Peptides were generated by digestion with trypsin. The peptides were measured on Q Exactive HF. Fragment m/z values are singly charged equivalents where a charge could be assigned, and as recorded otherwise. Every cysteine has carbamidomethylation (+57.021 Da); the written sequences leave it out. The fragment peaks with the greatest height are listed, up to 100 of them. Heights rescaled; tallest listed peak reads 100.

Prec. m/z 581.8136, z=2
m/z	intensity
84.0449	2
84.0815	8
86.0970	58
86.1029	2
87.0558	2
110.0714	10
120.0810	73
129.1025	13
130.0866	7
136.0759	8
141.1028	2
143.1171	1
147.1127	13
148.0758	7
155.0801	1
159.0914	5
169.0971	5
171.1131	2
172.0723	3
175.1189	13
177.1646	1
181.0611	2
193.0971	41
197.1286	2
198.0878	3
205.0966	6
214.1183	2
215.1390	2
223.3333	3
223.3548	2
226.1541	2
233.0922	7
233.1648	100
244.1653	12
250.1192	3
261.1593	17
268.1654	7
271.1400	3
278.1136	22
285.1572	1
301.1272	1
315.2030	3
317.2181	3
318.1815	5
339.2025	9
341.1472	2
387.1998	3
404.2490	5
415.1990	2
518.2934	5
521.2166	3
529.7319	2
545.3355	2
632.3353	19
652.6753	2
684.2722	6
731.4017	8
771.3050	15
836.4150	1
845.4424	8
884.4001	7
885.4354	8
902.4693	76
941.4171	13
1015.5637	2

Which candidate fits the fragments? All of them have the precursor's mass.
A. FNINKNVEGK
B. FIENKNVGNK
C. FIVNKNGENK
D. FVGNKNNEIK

B fits best. Totals of matched b and y ions: 2 for A, 7 for B, 4 for C and 2 for D.

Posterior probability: 0.90
Peak labels:
m/z 84.0449: imm E-H2O
m/z 84.0815: imm K-NH3
m/z 86.0970: imm L/I
m/z 87.0558: imm N
m/z 120.0810: imm F
m/z 129.1025: y1-H2O
m/z 130.0866: y1-NH3
m/z 147.1127: y1
m/z 172.0723: int. GN
m/z 214.1183: int. NV
m/z 233.1648: a2
m/z 261.1593: b2
m/z 271.1400: int. NVG
m/z 318.1815: y3
m/z 632.3353: b5
m/z 845.4424: b7
m/z 885.4354: b8-NH3
m/z 902.4693: b8
m/z 1015.5637: y9